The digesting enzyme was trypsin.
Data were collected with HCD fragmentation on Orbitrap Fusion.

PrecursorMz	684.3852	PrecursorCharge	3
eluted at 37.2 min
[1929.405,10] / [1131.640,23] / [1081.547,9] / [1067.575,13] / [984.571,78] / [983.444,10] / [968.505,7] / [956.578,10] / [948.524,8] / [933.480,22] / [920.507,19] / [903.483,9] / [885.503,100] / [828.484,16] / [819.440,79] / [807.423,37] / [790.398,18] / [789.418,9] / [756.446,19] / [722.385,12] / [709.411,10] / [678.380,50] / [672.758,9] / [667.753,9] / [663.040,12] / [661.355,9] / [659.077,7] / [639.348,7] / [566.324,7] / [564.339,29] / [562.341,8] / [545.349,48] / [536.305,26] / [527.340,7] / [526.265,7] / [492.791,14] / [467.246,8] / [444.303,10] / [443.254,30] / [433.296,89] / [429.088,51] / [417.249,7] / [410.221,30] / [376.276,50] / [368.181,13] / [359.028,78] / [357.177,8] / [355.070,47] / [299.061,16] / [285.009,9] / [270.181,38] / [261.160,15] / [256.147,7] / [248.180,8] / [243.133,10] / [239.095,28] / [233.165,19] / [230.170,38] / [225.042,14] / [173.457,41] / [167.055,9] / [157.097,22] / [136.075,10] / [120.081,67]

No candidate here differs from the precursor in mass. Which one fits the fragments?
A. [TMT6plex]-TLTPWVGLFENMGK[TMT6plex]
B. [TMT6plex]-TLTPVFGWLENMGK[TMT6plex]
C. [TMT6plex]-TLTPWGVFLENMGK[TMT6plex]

Answer: C

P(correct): 0.99
Matched peaks: immonium F = 120.081 | int. GV = 157.097 | tag ion = 230.170 | int. FL-CO = 233.165 | int. LE = 243.133 | int. FL = 261.160 | int. LEN = 357.177 | y_1 = 376.276 | int. GVFL = 417.249 | y_2 = 433.296 | b_2 = 444.303 | b_3-H2O = 527.340 | b_3 = 545.349 | y_3 = 564.339 | y_4-NH3 = 661.355 | y_4 = 678.380 | y_5-H2O = 789.418 | y_5-NH3 = 790.398 | y_5 = 807.423 | b_5 = 828.484 | b_6 = 885.503 | y_6-NH3 = 903.483 | y_6 = 920.507 | a_7 = 956.578 | b_7 = 984.571 | y_7 = 1067.575 | b_8 = 1131.640